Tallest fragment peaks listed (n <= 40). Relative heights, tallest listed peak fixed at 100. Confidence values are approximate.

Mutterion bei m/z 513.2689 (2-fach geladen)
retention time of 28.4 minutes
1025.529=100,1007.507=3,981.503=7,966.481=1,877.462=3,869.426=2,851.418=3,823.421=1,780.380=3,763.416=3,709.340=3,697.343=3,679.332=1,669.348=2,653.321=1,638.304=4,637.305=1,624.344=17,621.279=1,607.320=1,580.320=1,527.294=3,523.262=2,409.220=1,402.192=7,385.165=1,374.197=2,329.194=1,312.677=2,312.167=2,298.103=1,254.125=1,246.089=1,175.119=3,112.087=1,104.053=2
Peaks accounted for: 175.119: y1 +R, 329.194: y3 +PG, 527.294: y5 +PT, 624.344: y6 +P, 312.677: y6^2+, 246.089: b2 +MN, 402.192: b3 +R, 697.343: b6 +PPT, 851.418: b8 +PG, 312.167: y3-17, 607.320: y6-17, 763.416: y7-17, 877.462: y8-17, 385.165: b3-17, 679.332: b6-18, 374.197: a3, 669.348: a6, 823.421: a8, 1025.529: p, 104.053: Imm-M, 112.087: Imm-R-17
Shortlist:
#1 MNRPPTPGR (confidence 99%)
Modifications: none; Chemical formula: C42H72N16O12S; Calculated mass: 1024.5236 Da; Matched intensity: 83%; Backbone bonds with an ion: 5 of 8; Protein: Uncharacterized protein (g.26822, A0A1B6FZ66); Position in protein: 88-96; Precursor neutral mass: 1024.523 Da

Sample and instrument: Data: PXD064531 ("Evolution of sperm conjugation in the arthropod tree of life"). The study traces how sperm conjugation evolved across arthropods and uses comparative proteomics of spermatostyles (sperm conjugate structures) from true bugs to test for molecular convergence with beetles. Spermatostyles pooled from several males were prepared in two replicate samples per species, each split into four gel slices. Sample conditions: organism: Cuerna striata; material: spermatostyles (pooled from several males); extract: SDS-PAGE gel slice, in-gel tryptic digest; fraction: gel slice 2. Digestion was done with trypsin. Instrument of acquisition: Orbitrap Fusion Lumos.